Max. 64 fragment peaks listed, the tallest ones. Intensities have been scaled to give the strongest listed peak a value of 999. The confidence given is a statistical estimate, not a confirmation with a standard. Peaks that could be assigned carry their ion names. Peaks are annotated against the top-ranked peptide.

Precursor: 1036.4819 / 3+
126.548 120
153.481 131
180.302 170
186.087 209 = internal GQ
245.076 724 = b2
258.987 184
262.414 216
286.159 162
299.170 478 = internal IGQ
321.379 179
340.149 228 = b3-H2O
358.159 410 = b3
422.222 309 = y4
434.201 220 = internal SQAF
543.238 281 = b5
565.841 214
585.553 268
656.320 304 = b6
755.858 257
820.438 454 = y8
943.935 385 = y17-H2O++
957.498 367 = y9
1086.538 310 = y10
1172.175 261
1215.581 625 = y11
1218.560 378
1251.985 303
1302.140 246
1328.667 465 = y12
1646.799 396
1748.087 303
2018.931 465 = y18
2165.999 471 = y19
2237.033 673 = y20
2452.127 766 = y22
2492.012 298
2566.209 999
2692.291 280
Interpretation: DEIGQLSQAFNQMSTEIEEHVDALSTSK
Confidence: 0.90
Other candidates: none close
Modified residues: none | Formula: C130H207N35O51S | Cleavages seen: 13 of 27 | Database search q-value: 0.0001

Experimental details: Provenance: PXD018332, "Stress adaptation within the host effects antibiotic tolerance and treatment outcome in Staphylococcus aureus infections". The sample was prepared from Staphylococcus aureus. Cleavage enzyme: trypsin. Tandem mass spectra were obtained on Q Exactive.